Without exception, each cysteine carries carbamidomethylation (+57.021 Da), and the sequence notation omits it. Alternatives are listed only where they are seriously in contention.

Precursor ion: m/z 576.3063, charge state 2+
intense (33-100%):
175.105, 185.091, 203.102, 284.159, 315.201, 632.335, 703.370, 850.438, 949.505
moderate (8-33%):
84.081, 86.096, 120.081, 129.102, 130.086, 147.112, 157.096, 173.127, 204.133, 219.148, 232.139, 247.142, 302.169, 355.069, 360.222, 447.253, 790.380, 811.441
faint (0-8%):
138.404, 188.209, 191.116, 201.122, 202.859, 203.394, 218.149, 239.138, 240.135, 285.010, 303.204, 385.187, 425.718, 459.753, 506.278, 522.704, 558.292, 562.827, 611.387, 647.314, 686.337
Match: TTVFAGQSGVGK
How sure: 99%
Error: -0.2 ppm | Bonds covered: 9 of 11 | From protein: Small ribosomal subunit biogenesis GTPase RsgA (rsgA, A0ABM5LWA7) | Protein's organism: Bacillus atrophaeus | Stretches of unproven order: G6-Q7
Ions assigned: 84.081 = immonium K-NH3, 120.081 = immonium F, 129.102 = y1-H2O, 130.086 = y1-NH3, 147.112 = y1, 157.096 = int(GV), 173.127 = int(TV-CO), 175.105 = a2, 185.091 = b2-H2O, 201.122 = int(TV), 203.102 = b2, 204.133 = y2, 219.148 = int(VF-CO), 247.142 = int(VF), 284.159 = b3-H2O, 302.169 = b3, 303.204 = y3, 360.222 = y4, 447.253 = y5, 632.335 = y7, 686.337 = y8-NH3, 703.370 = y8, 850.438 = y9, 949.505 = y10

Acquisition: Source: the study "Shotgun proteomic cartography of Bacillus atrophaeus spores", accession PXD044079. Sample source (organism): Bacillus atrophaeus ATCC 9372. The sample: strain: ATCC 9372; material: spores; extract: SDS-PAGE single band, trypsin digest. The peptides result from digestion with trypsin. The peptides were measured on Q Exactive HF.